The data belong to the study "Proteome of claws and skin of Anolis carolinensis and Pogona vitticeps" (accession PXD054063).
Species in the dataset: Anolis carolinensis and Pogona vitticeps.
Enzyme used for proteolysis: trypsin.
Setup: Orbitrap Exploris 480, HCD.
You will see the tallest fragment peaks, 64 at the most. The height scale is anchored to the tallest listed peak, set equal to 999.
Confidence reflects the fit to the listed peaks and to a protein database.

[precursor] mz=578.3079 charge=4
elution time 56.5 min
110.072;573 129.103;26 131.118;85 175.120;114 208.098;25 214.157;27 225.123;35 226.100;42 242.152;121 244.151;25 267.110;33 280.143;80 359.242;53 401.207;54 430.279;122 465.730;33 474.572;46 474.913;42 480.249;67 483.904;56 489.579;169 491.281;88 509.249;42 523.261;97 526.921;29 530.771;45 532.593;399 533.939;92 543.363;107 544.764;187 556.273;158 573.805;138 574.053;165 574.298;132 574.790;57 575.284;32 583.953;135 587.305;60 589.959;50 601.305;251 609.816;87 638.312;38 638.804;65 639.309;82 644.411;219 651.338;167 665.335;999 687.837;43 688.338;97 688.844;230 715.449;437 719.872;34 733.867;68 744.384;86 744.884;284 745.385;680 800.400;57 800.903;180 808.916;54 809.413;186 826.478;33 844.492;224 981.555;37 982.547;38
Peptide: MRRDLEESALQHEATIAALR, probability 99%
Formula: C96H164N32O32S
Monoisotopic mass: 2309.1910 Da
Precursor error: +5.0 ppm
Matched intensity: 58%
Cleavages seen: 14 of 19
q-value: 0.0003
From protein: Myosin-3 (LOC110075072, A0ABM5FM89)
Protein's organism: Pogona vitticeps
Observed mass: 2309.202 Da
Order taken from the database: M1-D4, L5-E6, A18-L19
Fragment ions: imm H (110.072), y1 (175.120), LQ-CO internal (214.157), LQ internal (242.152), HE internal (267.110), b4++ (280.143), y3 (359.242), b6++ (401.207), y4 (430.279), b7++ (465.730), b12+++ (489.579), y9++ (491.281), b8++ (509.249), b13+++ (532.593), y5 (543.363), b9++ (544.764), b14+++ (556.273), p-H2O++++ (573.805), p-NH3++++ (574.053), b15+++ (589.959), b10++ (601.305), y6 (644.411), b11++ (665.335), y7 (715.449), b12++ (733.867), y8-H2O (826.478), y8 (844.492), y9 (981.555)